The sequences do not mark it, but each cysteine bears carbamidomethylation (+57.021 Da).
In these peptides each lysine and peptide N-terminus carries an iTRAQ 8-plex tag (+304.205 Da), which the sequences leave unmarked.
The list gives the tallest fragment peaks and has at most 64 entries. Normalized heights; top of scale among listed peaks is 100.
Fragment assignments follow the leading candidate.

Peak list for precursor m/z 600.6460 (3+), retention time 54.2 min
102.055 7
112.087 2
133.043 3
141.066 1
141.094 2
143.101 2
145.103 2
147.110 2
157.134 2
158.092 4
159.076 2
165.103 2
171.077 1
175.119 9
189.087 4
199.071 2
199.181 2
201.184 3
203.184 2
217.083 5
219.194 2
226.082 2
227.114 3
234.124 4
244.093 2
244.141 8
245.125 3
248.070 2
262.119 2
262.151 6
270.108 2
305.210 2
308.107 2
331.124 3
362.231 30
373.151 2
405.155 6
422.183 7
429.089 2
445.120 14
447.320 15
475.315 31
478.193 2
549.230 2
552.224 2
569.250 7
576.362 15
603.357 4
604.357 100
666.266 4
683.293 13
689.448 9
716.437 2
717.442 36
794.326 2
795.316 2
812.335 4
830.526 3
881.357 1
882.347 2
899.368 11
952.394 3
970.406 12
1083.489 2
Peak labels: 175.119 -> y1 +R; 262.151 -> y2 +S; 422.183 -> y3 +C; 569.250 -> y4 +F; 683.293 -> y5 +N; 812.335 -> y6 +E; 899.368 -> y7 +S; 970.406 -> y8 +A; 1083.489 -> y9 +I; 362.231 -> b1 +G; 475.315 -> b2 +L; 604.357 -> b3 +E; 717.442 -> b4 +L; 830.526 -> b5 +I; 158.092 -> y1-NH3; 244.141 -> y2-H2O; 245.125 -> y2-NH3; 405.155 -> y3-NH3; 552.224 -> y4-NH3; 666.266 -> y5-NH3; 794.326 -> y6-H2O; 795.316 -> y6-NH3; 881.357 -> y7-H2O; 882.347 -> y7-NH3; 952.394 -> y8-H2O; 447.320 -> a2; 576.362 -> a3; 689.448 -> a4; 141.066 -> internal AS-H2O; 159.076 -> internal AS; 189.087 -> internal SE-CO; 199.071 -> internal SE-H2O; 217.083 -> internal SE; 226.082 -> internal EN-H2O; 234.124 -> internal NF-CO; 244.093 -> internal EN; 248.070 -> internal CS; 262.119 -> internal NF; 308.107 -> internal FC; 331.124 -> internal SEN; 478.193 -> internal SENF; 102.055 -> Imm-E; 112.087 -> Imm-R-NH3; 133.043 -> Imm-C(cam); 305.210 -> whole tag
Proposed peptides:
* GLELIASENFCSR | 99%
Molecular formula: C70[13C]7H126N21[15N]O25S
Calculated mass: 1798.9190 Da
Error: -1.6 ppm
Explained intensity: 88%
Bonds covered: 12 of 12
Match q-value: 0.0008
Source protein: Serine hydroxymethyltransferase (Shmt2, A6HQW0)
Observed mass: 1798.916 Da

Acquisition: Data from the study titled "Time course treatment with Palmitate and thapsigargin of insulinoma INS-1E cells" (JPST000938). The analysed material came from Rattus rattus. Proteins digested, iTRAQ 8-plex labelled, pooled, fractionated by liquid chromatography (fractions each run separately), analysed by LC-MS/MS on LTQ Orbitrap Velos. Experimental condition: material: INS-1E insulinoma cells; strain: INS-1E. Cleavage enzyme: trypsin. Which instrument and fragmentation? LTQ Orbitrap Velos and HCD.